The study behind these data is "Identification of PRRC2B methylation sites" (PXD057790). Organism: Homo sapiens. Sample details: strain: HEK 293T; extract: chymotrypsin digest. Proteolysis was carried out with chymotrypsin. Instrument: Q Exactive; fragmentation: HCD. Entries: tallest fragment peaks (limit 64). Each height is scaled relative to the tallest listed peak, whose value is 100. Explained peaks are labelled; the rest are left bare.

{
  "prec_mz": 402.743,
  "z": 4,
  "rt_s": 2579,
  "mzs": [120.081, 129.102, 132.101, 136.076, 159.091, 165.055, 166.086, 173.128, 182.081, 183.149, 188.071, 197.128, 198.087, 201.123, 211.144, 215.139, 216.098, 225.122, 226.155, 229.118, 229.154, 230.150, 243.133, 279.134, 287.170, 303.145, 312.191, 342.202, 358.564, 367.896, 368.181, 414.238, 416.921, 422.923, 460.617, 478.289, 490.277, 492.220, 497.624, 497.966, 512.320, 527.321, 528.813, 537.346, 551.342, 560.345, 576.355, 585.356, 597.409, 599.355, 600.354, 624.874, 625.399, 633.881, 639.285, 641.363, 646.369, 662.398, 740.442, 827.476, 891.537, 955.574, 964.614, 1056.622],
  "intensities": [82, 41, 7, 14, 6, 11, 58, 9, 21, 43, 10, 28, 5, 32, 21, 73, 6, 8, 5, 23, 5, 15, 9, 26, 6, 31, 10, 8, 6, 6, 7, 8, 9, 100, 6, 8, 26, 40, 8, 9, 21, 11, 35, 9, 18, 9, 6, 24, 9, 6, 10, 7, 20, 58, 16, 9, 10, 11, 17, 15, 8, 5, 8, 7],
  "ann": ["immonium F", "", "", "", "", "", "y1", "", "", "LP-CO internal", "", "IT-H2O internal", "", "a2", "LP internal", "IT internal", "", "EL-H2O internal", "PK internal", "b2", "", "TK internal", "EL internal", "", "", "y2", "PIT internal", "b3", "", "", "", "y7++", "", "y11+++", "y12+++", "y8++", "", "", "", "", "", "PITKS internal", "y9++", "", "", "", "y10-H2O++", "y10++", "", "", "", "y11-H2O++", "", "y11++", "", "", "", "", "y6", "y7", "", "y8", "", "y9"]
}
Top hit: VELPITKSPKIVHF, probability 99%
Chemical formula: C77H126N18O19; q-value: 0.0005; Organism: Homo sapiens; Order not fixed by the main ion series: V1-E2, P9-V12